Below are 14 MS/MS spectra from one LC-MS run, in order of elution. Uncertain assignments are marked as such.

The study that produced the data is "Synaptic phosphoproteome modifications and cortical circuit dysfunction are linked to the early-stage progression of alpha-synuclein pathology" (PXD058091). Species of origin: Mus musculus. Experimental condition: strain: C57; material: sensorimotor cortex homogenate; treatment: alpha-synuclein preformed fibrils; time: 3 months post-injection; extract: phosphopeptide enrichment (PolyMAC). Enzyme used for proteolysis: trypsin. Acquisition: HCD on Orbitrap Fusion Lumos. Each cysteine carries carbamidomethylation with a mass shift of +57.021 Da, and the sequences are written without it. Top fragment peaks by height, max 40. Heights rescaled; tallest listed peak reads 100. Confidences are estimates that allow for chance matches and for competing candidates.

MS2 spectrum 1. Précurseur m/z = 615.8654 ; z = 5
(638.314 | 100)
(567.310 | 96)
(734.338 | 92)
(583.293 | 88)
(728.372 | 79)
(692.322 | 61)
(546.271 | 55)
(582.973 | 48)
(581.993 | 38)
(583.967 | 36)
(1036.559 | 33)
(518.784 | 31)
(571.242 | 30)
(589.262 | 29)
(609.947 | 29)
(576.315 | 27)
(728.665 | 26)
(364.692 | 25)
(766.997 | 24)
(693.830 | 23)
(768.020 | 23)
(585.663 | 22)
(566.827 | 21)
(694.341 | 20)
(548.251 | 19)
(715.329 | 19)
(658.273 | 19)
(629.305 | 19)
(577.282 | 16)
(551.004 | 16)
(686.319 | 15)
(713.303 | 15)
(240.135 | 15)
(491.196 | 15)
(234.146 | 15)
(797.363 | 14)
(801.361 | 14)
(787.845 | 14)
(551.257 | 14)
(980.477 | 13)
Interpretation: EKDTDSTGS[Phospho]PDRDGMQPSPHEPPYHSK (confidence 0.40); EKDTDS[Phospho]TGSPDRDGMQPSPHEPPYHSK (confidence 0.05); EKDTDSTGSPDRDGMQPS[Phospho]PHEPPYHSK (confidence 0.05)
Ion assignments under the best match:
- y11^2, 638.314
- y6, 728.372
- y18^3, 692.322
- y9^2, 546.271
- b5-H2O, 571.242
- y6^2, 364.692
- y20^3, 766.997
- y12-NH3^2, 693.830
- PSPHE internal, 548.251
- b6-H2O, 658.273
- y11-H2O^2, 629.305
- b2-H2O, 240.135
- y2, 234.146

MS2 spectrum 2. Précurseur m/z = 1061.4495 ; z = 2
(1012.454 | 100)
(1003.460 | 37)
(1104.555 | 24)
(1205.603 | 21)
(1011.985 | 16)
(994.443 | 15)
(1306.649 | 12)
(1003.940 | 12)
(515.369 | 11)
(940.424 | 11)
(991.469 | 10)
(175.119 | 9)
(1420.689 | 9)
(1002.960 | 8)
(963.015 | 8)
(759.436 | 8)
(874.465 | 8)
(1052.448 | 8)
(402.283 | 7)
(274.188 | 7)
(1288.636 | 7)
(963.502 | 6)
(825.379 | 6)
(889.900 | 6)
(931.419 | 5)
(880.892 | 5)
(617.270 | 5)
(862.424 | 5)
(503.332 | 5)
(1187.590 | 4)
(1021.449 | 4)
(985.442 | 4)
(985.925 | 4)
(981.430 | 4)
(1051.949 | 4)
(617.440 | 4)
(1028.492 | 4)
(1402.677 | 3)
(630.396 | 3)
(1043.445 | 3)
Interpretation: GSTES[Phospho]CNTTTEDEDLKVR (confidence 0.90)
Modifications: phosphorylation on S5; Mass error: +13.0 ppm; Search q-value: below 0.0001; Protein's organism: Mus musculus
Ion assignments:
- precursor-H3PO4^2, 1012.454
- y9, 1104.555
- y10, 1205.603
- y11, 1306.649
- y4, 515.369
- y16-H3PO4^2, 940.424
- y1, 175.119
- y12, 1420.689
- y6, 759.436
- y7, 874.465
- y3, 402.283
- y2, 274.188
- y11-H2O, 1288.636
- y14-H3PO4^2, 825.379
- y15-H3PO4^2, 889.900
- y10-H2O, 1187.590
- y12-H2O, 1402.677
- y5, 630.396

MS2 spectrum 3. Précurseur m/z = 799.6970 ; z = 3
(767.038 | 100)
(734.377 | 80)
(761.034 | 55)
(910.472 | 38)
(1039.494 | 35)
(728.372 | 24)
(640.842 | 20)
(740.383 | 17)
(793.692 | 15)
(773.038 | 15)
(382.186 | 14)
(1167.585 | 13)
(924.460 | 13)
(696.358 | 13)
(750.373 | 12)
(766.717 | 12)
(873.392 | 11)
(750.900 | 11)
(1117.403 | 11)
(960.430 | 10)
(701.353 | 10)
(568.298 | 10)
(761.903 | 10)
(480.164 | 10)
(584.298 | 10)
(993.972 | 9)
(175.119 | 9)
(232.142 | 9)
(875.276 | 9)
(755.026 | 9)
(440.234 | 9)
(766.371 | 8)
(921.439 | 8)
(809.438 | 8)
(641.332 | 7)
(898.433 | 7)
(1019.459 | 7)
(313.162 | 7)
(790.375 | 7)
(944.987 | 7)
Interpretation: RSS[Phospho]S[Phospho]PAELELKDDLQQAHGR (confidence 0.50); RS[Phospho]SS[Phospho]PAELELKDDLQQAHGR (confidence 0.45)
Protein's organism: Mus musculus
Ion assignments under the best match:
- precursor-H3PO4^3, 767.038
- y16^2, 910.472
- y9, 1039.494
- y11^2, 640.842
- precursor-H2O^3, 793.692
- y10, 1167.585
- y8, 924.460
- y6, 696.358
- b9, 1117.403
- y5, 568.298
- y13^2, 761.903
- b4-H3PO4, 480.164
- y10^2, 584.298
- y17^2, 993.972
- y1, 175.119
- y2, 232.142
- b7, 875.276
- y4, 440.234
- y7, 809.438
- b3-H3PO4, 313.162
- y17-H3PO4^2, 944.987

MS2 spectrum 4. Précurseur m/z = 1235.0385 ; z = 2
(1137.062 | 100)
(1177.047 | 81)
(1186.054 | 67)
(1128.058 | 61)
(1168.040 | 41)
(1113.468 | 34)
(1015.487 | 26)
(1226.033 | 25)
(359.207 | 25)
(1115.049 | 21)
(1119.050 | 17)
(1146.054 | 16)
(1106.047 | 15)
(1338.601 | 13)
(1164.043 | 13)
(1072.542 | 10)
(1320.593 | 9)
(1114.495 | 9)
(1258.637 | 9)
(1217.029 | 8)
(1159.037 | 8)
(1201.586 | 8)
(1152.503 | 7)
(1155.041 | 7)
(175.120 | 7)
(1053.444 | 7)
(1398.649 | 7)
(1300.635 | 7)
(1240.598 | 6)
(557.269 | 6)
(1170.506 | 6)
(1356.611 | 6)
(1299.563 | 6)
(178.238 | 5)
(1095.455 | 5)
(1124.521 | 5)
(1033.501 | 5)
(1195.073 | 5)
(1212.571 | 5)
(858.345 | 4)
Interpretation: ETRTS[Phospho]SESIVSVPASSTSGS[Phospho]PSR (confidence 0.20); ETRTSS[Phospho]ESIVSVPASSTSGS[Phospho]PSR (confidence 0.15); ETRTSSES[Phospho]IVSVPASSTSGS[Phospho]PSR (confidence 0.10); ET[Phospho]RTSSESIVSVPASSTSGS[Phospho]PSR (confidence 0.05)
Ion assignments under the best match:
- precursor-H3PO4^2, 1186.054
- y11, 1113.468
- y11-H3PO4, 1015.487
- precursor-H2O^2, 1226.033
- y3, 359.207
- b12-H2O, 1338.601
- b10-H3PO4, 1072.542
- b12-H3PO4, 1258.637
- y13-H3PO4, 1201.586
- b10-H2O, 1152.503
- y1, 175.120
- b9-H2O, 1053.444
- y14, 1398.649
- y14-H3PO4, 1300.635
- b5-H3PO4, 557.269
- b10, 1170.506
- b12, 1356.611
- y13, 1299.563
- y11-H2O, 1095.455
- y8, 858.345

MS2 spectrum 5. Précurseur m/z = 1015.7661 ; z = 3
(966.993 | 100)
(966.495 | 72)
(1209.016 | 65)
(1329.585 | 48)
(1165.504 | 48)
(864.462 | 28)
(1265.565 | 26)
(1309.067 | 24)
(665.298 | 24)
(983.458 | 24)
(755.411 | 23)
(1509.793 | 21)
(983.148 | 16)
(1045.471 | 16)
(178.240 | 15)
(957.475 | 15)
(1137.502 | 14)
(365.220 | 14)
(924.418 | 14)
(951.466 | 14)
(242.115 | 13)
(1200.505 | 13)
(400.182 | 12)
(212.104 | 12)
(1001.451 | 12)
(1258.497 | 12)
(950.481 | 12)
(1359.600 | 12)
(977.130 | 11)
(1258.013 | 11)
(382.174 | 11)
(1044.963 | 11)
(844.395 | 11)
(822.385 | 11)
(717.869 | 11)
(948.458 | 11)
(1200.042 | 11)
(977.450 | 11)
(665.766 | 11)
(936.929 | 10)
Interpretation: ASATSLSGS[Phospho]DSETEGKQPCSDDFKDAFK (confidence 0.80); ASATSLSGSDS[Phospho]ETEGKQPCSDDFKDAFK (confidence 0.05)
Ion assignments under the best match:
- y22-H3PO4^2, 1209.016
- y11, 1329.585
- y21-H3PO4^2, 1165.504
- y23-H3PO4^2, 1265.565
- y24-H3PO4^2, 1309.067
- y11^2, 665.298
- y6, 755.411
- y18^2+i, 1045.471
- y3, 365.220
- b5-H2O, 400.182
- b3-H2O, 212.104
- y17^2, 1001.451
- y25-H3PO4^2, 1359.600
- y22^2, 1258.013
- y18^2, 1044.963
- y16^2, 936.929

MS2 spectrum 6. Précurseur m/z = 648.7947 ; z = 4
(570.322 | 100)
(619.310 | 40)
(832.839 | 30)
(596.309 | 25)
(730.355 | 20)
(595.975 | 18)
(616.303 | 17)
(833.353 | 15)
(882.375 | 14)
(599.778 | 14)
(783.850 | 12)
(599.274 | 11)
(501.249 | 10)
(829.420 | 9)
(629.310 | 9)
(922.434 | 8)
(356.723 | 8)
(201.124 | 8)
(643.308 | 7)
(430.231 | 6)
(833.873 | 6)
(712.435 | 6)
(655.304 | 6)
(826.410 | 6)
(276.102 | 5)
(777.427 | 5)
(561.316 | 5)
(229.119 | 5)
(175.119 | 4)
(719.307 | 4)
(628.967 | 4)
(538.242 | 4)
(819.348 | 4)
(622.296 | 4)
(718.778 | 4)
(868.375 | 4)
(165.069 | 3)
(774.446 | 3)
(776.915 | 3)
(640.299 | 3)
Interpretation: VEELDES[Phospho]RHMTQEVVTQYYR (confidence 0.55); VEELDESRHMT[Phospho]QEVVTQYYR (confidence 0.35)
Protein's organism: Mus musculus
Ion assignments under the best match:
- b13^2, 832.839
- y5, 730.355
- b14^2, 882.375
- b13-H3PO4^2, 783.850
- y3, 501.249
- y6, 829.420
- y4, 629.310
- a2, 201.124
- b11-H3PO4^2, 655.304
- b2, 229.119
- y1, 175.119

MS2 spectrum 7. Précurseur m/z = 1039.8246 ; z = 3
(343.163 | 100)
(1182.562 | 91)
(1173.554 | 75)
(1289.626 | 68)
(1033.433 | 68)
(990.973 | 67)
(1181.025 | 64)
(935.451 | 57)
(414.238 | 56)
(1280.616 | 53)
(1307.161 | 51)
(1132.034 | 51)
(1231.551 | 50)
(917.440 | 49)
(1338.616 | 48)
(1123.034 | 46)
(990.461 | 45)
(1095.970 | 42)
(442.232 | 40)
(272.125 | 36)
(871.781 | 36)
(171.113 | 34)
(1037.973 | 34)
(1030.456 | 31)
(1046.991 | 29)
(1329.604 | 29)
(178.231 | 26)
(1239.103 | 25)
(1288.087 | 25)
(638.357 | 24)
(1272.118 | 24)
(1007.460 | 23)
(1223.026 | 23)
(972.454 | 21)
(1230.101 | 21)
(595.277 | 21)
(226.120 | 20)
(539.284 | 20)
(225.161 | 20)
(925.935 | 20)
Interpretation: AVDGVTLTGINQTGDQSGQNKPGSVS[Phospho]SYEK (confidence 0.50); AVDGVTLTGINQTGDQSGQNKPGSVSS[Phospho]YEK (confidence 0.35); AVDGVTLTGINQTGDQSGQNKPGS[Phospho]VSSYEK (confidence 0.05)
Protein's organism: Mus musculus
Ion assignments under the best match:
- b4, 343.163
- y23-H3PO4^2, 1182.562
- y25-H3PO4^2, 1289.626
- y9, 1033.433
- y22^2, 1181.025
- y9-H3PO4, 935.451
- a5, 414.238
- y22-H3PO4^2, 1132.034
- y23^2, 1231.551
- y25^2, 1338.616
- y20^2, 1095.970
- b5, 442.232
- VDG internal, 272.125
- b2, 171.113
- y20-H3PO4^2, 1046.991
- y25-H2O^2, 1329.604
- y24-H3PO4^2, 1239.103
- y24^2, 1288.087
- b7-H2O, 638.357
- y23-NH3^2, 1223.026
- y5-H3PO4, 595.277
- y18-H3PO4^2, 925.935

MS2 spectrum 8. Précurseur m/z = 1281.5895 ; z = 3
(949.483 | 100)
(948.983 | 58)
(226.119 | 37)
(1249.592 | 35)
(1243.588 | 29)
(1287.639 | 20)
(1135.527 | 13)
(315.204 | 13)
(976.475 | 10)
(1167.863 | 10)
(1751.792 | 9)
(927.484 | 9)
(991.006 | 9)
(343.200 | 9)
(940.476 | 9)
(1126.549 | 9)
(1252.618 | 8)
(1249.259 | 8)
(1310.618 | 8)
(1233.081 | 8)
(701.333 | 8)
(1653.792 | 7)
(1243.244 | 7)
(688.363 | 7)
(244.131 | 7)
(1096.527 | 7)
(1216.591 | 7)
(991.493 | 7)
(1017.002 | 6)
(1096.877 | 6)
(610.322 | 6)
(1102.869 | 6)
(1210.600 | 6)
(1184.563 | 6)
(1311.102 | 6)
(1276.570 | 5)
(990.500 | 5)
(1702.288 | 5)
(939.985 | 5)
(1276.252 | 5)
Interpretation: ATAVPDSLCKT[Phospho]PEDIST[Phospho]PPEGTKPCLQTPVTSER (confidence 0.25); ATAVPDS[Phospho]LCKTPEDIST[Phospho]PPEGTKPCLQTPVTSER (confidence 0.20); ATAVPDSLCKTPEDIS[Phospho]T[Phospho]PPEGTKPCLQTPVTSER (confidence 0.05)
Ion assignments under the best match:
- y17^2+i, 949.483
- y17^2, 948.983
- b3-H2O, 226.119
- y11, 1287.639
- a4, 315.204
- y18-H3PO4^2+i, 991.006
- b4, 343.200
- y17-NH3^2, 940.476
- b11-H3PO4, 1126.549
- PDSLCK internal, 701.333
- y6, 688.363
- b3, 244.131
- PPEGTK internal, 610.322
- y18-H3PO4^2, 990.500
- y17-H2O^2, 939.985

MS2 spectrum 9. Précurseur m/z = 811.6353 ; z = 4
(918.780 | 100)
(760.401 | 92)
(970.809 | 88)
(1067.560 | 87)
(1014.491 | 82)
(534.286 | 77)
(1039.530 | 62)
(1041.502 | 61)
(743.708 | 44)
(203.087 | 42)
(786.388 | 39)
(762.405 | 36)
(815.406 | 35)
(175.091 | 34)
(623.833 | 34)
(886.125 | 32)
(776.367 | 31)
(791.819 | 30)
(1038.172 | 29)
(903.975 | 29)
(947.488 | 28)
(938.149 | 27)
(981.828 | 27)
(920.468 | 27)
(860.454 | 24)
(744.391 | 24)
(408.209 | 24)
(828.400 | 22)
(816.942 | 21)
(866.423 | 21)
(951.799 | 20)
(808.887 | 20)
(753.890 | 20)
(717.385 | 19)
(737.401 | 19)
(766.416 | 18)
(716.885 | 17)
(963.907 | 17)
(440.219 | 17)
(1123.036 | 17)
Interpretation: MAMGVSALTHS[Phospho]PSSSSISSVSSVASSVGGRPSR (confidence 0.75); MAMGVS[Phospho]ALTHSPSSSSISSVSSVASSVGGRPSR (confidence 0.10)
Protein's organism: Mus musculus
Ion assignments under the best match:
- y28^3, 918.780
- y16^2, 760.401
- y30^3, 970.809
- y31^3, 1014.491
- y22^2, 1039.530
- b2, 203.087
- a2, 175.091
- y13^2, 623.833
- y32^3, 1038.172
- y19^2, 903.975
- y20^2, 947.488
- y18^2, 860.454
- y25^3, 828.400
- y17^2, 816.942
- y29^3, 951.799
- y15^2+i, 717.385
- y15^2, 716.885
- y23^2, 1123.036

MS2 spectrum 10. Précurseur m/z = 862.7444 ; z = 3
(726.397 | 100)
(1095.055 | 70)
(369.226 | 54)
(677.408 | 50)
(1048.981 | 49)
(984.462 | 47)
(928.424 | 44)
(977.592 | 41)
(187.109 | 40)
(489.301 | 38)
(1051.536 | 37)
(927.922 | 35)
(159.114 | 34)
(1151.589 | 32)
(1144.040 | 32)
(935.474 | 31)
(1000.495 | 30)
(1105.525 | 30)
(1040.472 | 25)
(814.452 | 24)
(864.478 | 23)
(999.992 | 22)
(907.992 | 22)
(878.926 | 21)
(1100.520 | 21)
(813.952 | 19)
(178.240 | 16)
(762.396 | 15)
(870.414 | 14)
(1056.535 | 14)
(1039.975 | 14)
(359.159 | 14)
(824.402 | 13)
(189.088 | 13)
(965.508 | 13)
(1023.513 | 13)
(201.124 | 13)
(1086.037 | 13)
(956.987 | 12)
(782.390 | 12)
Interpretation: TSSTLEIDTEDLISTSSRNS[Phospho]PPR (confidence 0.45); TSSTLEIDTEDLIS[Phospho]TSSRNSPPR (confidence 0.15); TSSTLEIDTEDLISTSS[Phospho]RNSPPR (confidence 0.10); TSSTLEIDTEDLISTS[Phospho]SRNSPPR (confidence 0.10)
Ion assignments under the best match:
- y3, 369.226
- y18^2, 1048.981
- y17^2, 984.462
- y16^2+i, 928.424
- y16^2, 927.922
- y17-H3PO4^2, 935.474
- y18-H3PO4^2+i, 1000.495
- y19^2, 1105.525
- y18-NH3^2, 1040.472
- y18-H3PO4^2, 999.992
- y16-H3PO4^2, 878.926
- y19-H3PO4^2, 1056.535
- y18-H2O^2, 1039.975
- b4-H2O, 359.159
- b2, 189.088

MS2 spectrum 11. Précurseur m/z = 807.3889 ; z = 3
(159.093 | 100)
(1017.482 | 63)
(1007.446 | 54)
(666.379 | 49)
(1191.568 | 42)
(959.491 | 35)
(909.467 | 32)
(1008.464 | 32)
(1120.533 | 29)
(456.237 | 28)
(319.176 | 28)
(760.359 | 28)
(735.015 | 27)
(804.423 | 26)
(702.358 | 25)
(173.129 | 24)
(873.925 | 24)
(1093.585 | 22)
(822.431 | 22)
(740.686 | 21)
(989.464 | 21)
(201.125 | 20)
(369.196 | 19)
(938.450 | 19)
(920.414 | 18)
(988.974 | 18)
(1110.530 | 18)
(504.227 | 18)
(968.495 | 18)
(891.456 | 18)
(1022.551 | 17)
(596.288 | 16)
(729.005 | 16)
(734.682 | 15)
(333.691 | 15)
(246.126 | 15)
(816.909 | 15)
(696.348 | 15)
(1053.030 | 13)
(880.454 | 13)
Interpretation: LSWGTENLDNVALSSS[Phospho]PIHSGR (confidence 0.95); LSWGTENLDNVALSS[Phospho]SPIHSGR (confidence 0.05)
Modifications: phosphorylation on S16; Mass error: +11.5 ppm; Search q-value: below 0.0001; Protein's organism: Mus musculus
Ion assignments under the best match:
- immonium W, 159.093
- y19^2, 1017.482
- y9, 1007.446
- y6, 666.379
- y11, 1191.568
- y9-H3PO4, 909.467
- y10, 1120.533
- y4, 456.237
- y3, 319.176
- y14^2, 760.359
- a2, 173.129
- y16^2, 873.925
- y11-H3PO4, 1093.585
- y8-H3PO4, 822.431
- y20^3, 740.686
- b2, 201.125
- b3-H2O, 369.196
- y17^2, 938.450
- y8, 920.414
- y18^2, 988.974
- y20^2, 1110.530
- y9^2, 504.227
- y19-H3PO4^2, 968.495
- y10-H3PO4, 1022.551
- y11^2, 596.288
- y6^2, 333.691
- y15^2, 816.909

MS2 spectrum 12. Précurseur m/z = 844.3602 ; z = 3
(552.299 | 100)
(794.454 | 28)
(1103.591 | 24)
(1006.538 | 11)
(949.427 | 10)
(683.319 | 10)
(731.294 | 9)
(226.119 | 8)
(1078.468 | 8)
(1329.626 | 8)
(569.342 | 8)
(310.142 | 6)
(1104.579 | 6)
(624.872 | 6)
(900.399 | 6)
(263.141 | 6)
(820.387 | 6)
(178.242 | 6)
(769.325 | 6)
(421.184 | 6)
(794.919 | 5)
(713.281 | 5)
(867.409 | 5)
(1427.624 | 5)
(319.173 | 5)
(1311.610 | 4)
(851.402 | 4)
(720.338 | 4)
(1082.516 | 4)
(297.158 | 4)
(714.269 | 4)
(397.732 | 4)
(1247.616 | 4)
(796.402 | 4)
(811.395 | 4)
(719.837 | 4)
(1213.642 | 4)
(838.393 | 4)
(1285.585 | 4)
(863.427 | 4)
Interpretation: QILEMS[Phospho]AEEDNLEEDDTAVSGR (confidence 0.60)
Ion assignments:
- y9, 949.427
- y10, 1078.468
- y8, 820.387
- y3, 319.173

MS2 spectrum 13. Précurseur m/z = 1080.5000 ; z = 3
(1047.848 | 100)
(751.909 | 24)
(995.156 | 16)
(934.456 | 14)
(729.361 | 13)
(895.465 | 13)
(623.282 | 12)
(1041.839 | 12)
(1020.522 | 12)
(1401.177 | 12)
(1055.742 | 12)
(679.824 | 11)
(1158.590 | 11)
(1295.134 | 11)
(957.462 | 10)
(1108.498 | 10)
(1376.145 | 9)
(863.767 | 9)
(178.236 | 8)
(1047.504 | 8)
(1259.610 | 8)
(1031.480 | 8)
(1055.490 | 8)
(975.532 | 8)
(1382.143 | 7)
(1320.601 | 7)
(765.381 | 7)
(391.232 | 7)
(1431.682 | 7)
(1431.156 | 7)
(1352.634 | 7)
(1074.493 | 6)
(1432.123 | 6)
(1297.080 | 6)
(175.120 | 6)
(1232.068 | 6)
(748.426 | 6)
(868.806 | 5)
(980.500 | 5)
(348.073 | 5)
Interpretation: ASLS[Phospho]PDASDFEHITADTPSRPLSATSNPFK (confidence 0.70); AS[Phospho]LSPDASDFEHITADTPSRPLSATSNPFK (confidence 0.20)
Protein's organism: Mus musculus
Ion assignments under the best match:
- precursor-H3PO4^3, 1047.848
- y14^2, 751.909
- y17^2, 895.465
- y19^2, 1020.522
- y26^2, 1401.177
- y21^2, 1158.590
- y24^2, 1295.134
- b27-H3PO4^2, 1376.145
- y23^2, 1259.610
- y3, 391.232
- y25^2, 1352.634
- precursor-H2O^3, 1074.493

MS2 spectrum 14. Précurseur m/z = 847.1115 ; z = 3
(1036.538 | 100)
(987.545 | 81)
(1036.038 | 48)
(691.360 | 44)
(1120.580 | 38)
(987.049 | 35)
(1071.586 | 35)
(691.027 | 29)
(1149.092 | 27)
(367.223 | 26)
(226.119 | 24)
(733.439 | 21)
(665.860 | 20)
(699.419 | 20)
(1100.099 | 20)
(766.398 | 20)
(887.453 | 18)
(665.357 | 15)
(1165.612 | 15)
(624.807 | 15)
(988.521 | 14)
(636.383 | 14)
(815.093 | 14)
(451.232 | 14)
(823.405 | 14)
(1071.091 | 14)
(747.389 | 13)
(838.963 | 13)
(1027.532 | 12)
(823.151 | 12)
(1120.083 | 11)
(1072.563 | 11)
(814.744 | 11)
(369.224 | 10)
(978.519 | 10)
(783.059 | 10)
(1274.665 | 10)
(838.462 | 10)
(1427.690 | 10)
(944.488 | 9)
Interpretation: GSVGPAPSLSELDLRPPS[Phospho]PINLSR (confidence 0.60)
Ion assignments:
- y18^2+i, 1036.538
- y18-H3PO4^2+i, 987.545
- y18^2, 1036.038
- y18-H3PO4^2, 987.049
- b3-H2O, 226.119
- y11^2+i, 665.860
- y6, 699.419
- y15^2, 887.453
- y11^2, 665.357
- b6-H2O, 451.232
- y20-H3PO4^2, 1071.091
- y15-H3PO4^2+i, 838.963
- y18-NH3^2, 1027.532
- y20^2, 1120.083
- y15-H3PO4^2, 838.462